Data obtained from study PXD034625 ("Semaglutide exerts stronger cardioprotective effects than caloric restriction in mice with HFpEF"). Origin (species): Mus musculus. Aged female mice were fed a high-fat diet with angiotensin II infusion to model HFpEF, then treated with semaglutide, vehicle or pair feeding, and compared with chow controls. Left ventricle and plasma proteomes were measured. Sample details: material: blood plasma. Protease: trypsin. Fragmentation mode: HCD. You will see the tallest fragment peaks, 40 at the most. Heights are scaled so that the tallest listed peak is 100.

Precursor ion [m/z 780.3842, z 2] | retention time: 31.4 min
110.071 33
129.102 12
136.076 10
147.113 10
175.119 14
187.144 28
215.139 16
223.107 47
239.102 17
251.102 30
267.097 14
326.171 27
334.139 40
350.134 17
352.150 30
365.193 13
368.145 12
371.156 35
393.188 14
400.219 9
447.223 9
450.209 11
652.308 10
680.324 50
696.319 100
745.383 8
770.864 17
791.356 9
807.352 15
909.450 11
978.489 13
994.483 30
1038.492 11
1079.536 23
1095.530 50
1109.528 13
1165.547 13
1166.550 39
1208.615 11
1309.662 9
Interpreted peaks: no assignments
Best match: no peptide assigned
Neutral mass: 1558.754 Da